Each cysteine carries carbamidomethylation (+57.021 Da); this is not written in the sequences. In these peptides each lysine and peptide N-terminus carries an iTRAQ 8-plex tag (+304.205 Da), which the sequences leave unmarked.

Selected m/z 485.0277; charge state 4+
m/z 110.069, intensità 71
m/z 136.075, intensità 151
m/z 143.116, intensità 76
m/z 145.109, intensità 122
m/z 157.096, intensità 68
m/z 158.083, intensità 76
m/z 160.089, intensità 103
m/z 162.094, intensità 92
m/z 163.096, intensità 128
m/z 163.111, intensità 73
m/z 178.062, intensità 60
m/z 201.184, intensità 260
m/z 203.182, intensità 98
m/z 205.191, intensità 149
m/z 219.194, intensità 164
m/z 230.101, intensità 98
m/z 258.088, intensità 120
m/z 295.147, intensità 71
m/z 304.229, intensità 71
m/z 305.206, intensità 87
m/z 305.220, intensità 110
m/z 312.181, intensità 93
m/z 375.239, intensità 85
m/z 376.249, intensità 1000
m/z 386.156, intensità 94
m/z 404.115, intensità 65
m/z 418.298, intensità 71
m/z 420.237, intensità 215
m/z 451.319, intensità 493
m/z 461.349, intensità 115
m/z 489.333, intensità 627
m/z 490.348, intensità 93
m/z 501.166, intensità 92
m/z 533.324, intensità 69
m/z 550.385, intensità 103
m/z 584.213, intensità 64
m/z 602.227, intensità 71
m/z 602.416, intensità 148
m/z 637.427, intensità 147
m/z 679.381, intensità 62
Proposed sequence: AILPCQDTPSVK [firm]
Matched intensity: 43%
Backbone bonds with an ion: 5 of 11
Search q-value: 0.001
Source protein: Leukotriene A(4) hydrolase (LTA4H, A0ABI7XWI5)
Position in protein: 143-154
Order not fixed by the main ion series: P4-S10
Marked peaks:
mz,ion
258.088,internal-PC
376.249,b1+
451.319,y1+
489.333,b2+
550.385,y2+
602.227,internal-PCQDT
602.416,b3+

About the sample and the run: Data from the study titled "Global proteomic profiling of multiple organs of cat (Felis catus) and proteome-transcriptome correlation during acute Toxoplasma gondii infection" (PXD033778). Source species: Felis catus. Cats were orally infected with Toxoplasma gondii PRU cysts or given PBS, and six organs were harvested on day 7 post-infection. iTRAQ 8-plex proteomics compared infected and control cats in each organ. The sample: time: 7 days post-infection. Digestion enzyme: trypsin. The spectra were recorded on TripleTOF 5600.